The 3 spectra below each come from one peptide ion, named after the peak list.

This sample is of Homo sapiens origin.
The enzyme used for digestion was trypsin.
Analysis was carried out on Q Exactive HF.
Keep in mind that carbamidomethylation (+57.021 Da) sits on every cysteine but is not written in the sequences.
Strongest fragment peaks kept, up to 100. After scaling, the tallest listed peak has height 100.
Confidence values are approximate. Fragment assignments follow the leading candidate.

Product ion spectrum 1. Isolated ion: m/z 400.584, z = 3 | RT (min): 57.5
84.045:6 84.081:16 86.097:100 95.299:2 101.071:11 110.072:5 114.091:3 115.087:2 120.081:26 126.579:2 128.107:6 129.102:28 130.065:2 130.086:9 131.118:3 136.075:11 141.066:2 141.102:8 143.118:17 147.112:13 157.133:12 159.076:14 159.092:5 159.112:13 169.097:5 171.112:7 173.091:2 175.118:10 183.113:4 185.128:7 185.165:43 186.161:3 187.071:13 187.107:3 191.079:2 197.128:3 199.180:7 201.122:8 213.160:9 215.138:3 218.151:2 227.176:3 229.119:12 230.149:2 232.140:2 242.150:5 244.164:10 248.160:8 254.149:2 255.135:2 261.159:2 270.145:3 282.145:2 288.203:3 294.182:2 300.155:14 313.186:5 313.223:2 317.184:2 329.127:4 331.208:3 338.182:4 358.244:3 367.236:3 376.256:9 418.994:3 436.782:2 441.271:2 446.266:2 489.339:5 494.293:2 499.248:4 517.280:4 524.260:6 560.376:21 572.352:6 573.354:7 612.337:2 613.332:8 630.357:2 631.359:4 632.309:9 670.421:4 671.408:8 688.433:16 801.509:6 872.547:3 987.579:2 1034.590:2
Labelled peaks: 84.05 imm Q-NH3 | 84.08 imm K-NH3 | 86.10 imm L/I | 101.07 imm Q | 129.10 y1-H2O | 130.09 y1-NH3 | 147.11 y1 | 185.17 a2 | 213.16 b2 | 230.15 y2-H2O | 248.16 y2 | 300.16 internal-LDA | 313.19 internal-ALQ | 313.22 internal-AIK | 358.24 y3-H2O | 376.26 y3 | 436.78 y8^2 | 489.34 y4 | 494.29 y9^2 | 560.38 y5 | 670.42 y6-H2O | 671.41 y6-NH3 | 688.43 y6 | 801.51 y7 | 872.55 y8 | 987.58 y9
Ranking:
#1 VLDALQAIKTK (99%)
Theoretical neutral mass: 1198.7285 Da; Explained intensity: 51%; Backbone bonds with an ion: 9 of 10; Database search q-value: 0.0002; Organism: Homo sapiens; Measured neutral mass: 1198.730 Da

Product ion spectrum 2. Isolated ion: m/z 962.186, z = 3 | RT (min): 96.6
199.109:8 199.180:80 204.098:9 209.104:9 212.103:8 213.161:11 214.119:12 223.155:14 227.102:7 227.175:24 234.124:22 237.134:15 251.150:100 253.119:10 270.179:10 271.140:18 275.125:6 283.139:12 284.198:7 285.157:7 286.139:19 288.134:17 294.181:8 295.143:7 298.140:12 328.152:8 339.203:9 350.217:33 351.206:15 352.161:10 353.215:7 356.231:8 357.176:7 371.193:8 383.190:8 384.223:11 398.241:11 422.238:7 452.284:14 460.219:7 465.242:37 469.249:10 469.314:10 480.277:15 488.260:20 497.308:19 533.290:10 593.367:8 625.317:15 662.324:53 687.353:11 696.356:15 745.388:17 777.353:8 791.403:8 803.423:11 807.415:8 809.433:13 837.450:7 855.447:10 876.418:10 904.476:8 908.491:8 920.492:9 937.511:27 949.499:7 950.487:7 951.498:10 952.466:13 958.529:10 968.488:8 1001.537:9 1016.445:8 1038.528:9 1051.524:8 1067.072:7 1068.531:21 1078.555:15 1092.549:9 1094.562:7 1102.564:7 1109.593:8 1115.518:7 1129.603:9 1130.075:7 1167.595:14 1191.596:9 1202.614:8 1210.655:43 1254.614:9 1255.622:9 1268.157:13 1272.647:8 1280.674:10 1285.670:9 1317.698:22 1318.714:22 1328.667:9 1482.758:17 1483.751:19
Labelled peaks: 223.16 a2 | 251.15 b2 | 271.14 internal-GNV | 284.20 internal-LLG | 350.22 b3 | 351.21 y3 | 352.16 internal-HVD | 384.22 internal-LGNV | 398.24 internal-LLGN | 465.24 b4 | 488.26 y4 | 625.32 y5 | 696.36 y6 | 809.43 y7 | 952.47 b8 | 958.53 y17-NH3^2 | 1051.52 y9-NH3 | 1068.53 y9 | 1167.60 y10 | 1210.66 y21^2 | 1268.16 y22^2 | 1280.67 y11 | 1317.70 y23^2
Ranking:
#1 LHVDPENFRLLGNVLVCVLAHHFGK (99%)
Theoretical neutral mass: 2883.5330 Da; Explained intensity: 34%; Backbone bonds with an ion: 12 of 24; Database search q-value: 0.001; Organism: Homo sapiens; Measured neutral mass: 2883.536 Da

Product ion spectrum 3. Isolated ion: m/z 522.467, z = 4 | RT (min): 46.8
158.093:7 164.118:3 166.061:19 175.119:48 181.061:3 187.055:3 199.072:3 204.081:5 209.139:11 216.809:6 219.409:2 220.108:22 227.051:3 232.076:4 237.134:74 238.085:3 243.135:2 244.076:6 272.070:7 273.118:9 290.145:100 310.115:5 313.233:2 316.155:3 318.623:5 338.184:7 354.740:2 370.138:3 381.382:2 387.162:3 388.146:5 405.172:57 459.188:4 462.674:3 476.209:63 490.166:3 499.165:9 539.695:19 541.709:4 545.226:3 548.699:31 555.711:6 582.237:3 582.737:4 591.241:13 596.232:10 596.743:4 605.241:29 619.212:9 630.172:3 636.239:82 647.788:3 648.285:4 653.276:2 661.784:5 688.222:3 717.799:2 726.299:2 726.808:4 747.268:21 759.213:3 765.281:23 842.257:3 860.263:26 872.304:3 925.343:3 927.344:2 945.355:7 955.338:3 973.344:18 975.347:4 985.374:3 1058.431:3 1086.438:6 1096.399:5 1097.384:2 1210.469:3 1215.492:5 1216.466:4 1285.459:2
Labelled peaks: 158.09 y1-NH3 | 175.12 y1 | 204.08 internal-CA-CO | 209.14 a2 | 232.08 internal-CA | 237.13 b2 | 243.14 internal-LE | 273.12 y2-NH3 | 290.15 y2 | 310.12 internal-HGD | 318.62 y5^2 | 338.18 b3 | 387.16 y3-H2O | 388.15 y3-NH3 | 405.17 y3 | 462.67 b7^2 | 476.21 y4 | 539.70 b9-H2O^2 | 545.23 y9-NH3^2 | 548.70 b9^2 | 596.23 b10-H2O^2 | 605.24 b10^2 | 619.21 y5-NH3 | 636.24 y5 | 661.78 b11^2 | 726.30 b12^2 | 747.27 y6-H2O | 765.28 y6 | 985.37 y16-H2O^2 | 1096.40 b9
Ranking:
#1 VHTECCHGDLLECADDR (99%)
Theoretical neutral mass: 2085.8303 Da; Explained intensity: 72%; Backbone bonds with an ion: 11 of 16; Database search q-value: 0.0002; Organism: Homo sapiens; Measured neutral mass: 2085.839 Da